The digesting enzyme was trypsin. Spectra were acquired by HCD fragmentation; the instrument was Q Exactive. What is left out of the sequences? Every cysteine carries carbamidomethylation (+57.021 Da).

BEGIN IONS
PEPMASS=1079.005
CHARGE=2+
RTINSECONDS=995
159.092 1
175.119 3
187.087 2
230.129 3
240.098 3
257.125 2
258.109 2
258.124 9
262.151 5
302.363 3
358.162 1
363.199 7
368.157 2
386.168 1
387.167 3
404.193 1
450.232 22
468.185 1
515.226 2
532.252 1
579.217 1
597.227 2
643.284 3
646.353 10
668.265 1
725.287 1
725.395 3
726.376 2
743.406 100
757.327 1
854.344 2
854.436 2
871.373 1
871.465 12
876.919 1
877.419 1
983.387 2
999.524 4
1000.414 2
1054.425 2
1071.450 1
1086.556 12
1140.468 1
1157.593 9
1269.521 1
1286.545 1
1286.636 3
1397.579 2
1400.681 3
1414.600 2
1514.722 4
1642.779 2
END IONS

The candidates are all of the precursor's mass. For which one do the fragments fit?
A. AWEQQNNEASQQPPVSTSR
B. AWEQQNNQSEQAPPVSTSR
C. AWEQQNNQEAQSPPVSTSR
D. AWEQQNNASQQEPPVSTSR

A = AWEQQNNEASQQPPVSTSR. Matched b and y ions by option: 24 for A, 17 for B, 17 for C and 17 for D.

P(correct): 0.99
Ions assigned:
Imm-W 159.092
y1 175.119
a2 230.129
internal-EQ-18 240.098
internal-QQ 257.125
internal-EQ 258.109
b2 258.124
y2 262.151
y3 363.199
internal-EQQ-18 368.157
internal-EQQ 386.168
b3 387.167
y4 450.232
b4 515.226
b5 643.284
y6 646.353
y7-18 725.395
y7-17 726.376
y7 743.406
b6 757.327
b7-17 854.344
y8-17 854.436
b7 871.373
y8 871.465
y16-18^2+ 876.919
y16-18^2+ isotope 877.419
b8-17 983.387
y9 999.524
b8 1000.414
b9-17 1054.425
b9 1071.450
y10 1086.556
b10-18 1140.468
y11 1157.593
b11-17 1269.521
b11 1286.545
y12 1286.636
b12-17 1397.579
y13 1400.681
b12 1414.600
y14 1514.722
y15 1642.779